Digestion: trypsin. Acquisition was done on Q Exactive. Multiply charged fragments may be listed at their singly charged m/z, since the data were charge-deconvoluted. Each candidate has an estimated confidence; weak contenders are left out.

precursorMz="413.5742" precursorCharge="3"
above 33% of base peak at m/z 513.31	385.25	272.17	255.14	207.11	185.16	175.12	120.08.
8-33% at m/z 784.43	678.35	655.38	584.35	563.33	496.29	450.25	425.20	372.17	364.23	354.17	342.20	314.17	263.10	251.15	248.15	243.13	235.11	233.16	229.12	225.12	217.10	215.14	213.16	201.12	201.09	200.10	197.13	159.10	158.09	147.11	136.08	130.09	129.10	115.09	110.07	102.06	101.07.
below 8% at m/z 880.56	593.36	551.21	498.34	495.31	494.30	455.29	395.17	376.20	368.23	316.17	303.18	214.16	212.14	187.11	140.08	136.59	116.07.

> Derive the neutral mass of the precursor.
The expression (m/z − 1.00728) × 3 evaluates to 1237.701 Da.

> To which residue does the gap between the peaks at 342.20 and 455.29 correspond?
Peak-to-peak difference 113.09; matches leucine or isoleucine (L/I), residue mass 113.08.

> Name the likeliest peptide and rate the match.
LVELEAAQLPR
Confidence in the match: 99%
Alternative assignments: none

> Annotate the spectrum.
- Q immonium, 101.07
- E immonium, 102.06
- y2++, 136.59
- y1-NH3, 158.09
- y1, 175.12
- a2, 185.16
- AQ internal, 200.10
- EA internal, 201.09
- VE-CO internal, 201.12
- b2, 213.16
- EL-CO internal, 215.14
- EL-H2O internal, 225.12
- VE internal, 229.12
- EL internal, 243.13
- y2-NH3, 255.14
- y2, 272.17
- LEA internal, 314.17
- b3, 342.20
- ELE-H2O internal, 354.17
- y3-NH3, 368.23
- ELE internal, 372.17
- y3, 385.25
- b4, 455.29
- y4-H2O, 495.31
- y4-NH3, 496.29
- y4, 513.31
- y5, 584.35
- y6, 655.38
- y7, 784.43

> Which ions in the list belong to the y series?
y1, y2, y3, y4, y5, y6 and y7.